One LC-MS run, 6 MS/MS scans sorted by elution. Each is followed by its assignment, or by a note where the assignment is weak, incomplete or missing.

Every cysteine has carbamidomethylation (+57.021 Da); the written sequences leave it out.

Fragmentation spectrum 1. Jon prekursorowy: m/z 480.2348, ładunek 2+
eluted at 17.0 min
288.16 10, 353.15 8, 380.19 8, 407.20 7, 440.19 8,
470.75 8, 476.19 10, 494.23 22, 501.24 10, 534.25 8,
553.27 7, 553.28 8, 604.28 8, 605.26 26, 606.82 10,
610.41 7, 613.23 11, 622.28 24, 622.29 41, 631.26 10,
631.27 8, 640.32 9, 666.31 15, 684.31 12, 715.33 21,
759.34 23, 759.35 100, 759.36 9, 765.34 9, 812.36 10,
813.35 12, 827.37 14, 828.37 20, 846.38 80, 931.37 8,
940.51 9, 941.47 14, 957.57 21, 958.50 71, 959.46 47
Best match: LSHQSMEK (secure)
Peak identities: y6 (759.35), y7 (846.38), parent (959.46), y5 (622.29), y5-NH3 (605.26), y4 (494.23), y7-H2O (828.37), b6-H2O (666.31), b6 (684.31), b7 (813.35), y5-H2O (604.28), y3 (407.20), b5 (553.27)

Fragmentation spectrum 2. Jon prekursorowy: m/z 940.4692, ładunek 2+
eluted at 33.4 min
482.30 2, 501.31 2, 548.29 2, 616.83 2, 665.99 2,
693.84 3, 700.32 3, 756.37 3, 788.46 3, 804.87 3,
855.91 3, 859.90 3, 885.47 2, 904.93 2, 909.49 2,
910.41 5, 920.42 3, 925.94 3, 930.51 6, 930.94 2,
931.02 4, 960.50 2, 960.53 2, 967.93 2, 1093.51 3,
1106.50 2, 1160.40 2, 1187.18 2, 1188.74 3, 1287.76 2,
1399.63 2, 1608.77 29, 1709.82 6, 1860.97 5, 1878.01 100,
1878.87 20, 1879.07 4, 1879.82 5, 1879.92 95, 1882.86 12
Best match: GLTPIYCN[Deamidated]GETLEQRK (favoured)
Peak identities: parent (1879.92), y13 (1608.77), y14 (1709.82), y13++ (804.87), b8 (920.42), y12++ (756.37), b10 (1106.50), y8 (960.50), b5 (482.30), y7-H2O (885.47)

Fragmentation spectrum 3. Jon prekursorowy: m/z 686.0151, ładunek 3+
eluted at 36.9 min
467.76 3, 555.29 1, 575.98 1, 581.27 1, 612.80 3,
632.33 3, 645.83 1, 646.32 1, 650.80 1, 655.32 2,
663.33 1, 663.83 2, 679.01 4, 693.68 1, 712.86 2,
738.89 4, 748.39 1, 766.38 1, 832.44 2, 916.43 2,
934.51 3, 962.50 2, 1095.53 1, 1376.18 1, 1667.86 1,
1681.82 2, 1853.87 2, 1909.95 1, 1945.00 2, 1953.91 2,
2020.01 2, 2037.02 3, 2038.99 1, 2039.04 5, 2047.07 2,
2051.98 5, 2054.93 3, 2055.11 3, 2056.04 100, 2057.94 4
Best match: GGSEHLGKPVFN[Deamidated]TVADAVEK (probable)
Peak identities: parent (2056.04), y6 (632.33), b12++ (612.80), a10 (934.51), b10 (962.50), y8 (832.44), b17 (1681.82), b13++ 13C (663.83), b14++ (712.86), b19 (1909.95), b6 (581.27), b8 (766.38), b11++ (555.29), b13++ (663.33), b15++ (748.39), y12++ (645.83)

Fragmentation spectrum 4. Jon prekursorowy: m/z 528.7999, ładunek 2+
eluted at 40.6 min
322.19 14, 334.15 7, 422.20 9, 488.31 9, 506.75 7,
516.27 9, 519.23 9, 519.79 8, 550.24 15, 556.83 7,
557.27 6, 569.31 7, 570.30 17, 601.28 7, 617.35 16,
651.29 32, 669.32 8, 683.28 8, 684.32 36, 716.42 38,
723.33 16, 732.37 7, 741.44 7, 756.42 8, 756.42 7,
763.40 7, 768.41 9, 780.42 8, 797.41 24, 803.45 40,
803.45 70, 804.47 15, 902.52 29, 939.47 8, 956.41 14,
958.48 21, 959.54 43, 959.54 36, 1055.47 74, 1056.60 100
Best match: PGVSVEDIIK (secure)
Peak identities: parent (1056.60), y7 (803.45), y9 (959.54), y6 (716.42), b7 (684.32), y8 (902.52), b8 (797.41), y5 (617.35), y4 (488.31), parent-H2O++ (519.79)

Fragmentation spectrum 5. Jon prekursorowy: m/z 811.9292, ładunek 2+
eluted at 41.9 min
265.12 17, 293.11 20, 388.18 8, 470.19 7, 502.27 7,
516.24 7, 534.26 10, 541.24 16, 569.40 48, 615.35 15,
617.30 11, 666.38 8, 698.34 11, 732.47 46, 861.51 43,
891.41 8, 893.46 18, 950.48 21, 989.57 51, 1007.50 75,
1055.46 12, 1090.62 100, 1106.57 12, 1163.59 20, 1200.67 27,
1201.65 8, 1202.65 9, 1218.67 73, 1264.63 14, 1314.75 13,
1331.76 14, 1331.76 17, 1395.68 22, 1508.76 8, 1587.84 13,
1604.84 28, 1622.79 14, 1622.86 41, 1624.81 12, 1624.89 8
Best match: ILMTGVGGPAAICAYK as its M+1 isotope (secure)
Peak identities: y10 (1007.50), y14 (1395.68), y9 (950.48), y12 (1163.59), y8 (893.46), y4 (541.24), b6 (615.35), y13 (1264.63), y11 (1106.57), y14++ (698.34), y15 (1508.76)

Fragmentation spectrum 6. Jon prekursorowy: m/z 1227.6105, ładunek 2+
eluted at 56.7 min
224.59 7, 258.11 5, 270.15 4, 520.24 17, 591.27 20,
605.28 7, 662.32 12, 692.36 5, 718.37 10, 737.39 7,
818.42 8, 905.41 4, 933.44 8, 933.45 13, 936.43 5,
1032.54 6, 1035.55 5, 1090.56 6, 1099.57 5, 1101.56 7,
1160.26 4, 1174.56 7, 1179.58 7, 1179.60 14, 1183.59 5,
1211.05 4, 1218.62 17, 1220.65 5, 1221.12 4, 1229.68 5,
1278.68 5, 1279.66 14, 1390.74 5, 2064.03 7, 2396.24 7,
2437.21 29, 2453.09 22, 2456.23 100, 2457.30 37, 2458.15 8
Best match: DAAYVAAQN[Deamidated]GTIVFVNTLDGSAAGK (favoured); else DAAYVAAQ[Deamidated]NGTIVFVNTLDGSAAGK (outside chance)
Peak identities (top candidate): b6 (591.27), parent-H2O++ (1218.62), b5 (520.24), y12 (1179.60), y10 (933.45), b7 (662.32), y8 (718.37), y7 (605.28), y11 (1032.54), y22-NH3++ (1090.56), b3 (258.11), y13 (1278.68), b9 (905.41)

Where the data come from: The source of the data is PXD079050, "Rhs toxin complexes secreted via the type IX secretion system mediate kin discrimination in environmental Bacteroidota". The sample was taken from Chryseobacterium nematophagum. The sample: material: culture supernatant (secreted proteins); time: overnight culture; extract: TCA precipitation. Proteolytic enzyme: trypsin. Instrument of acquisition: timsTOF HT.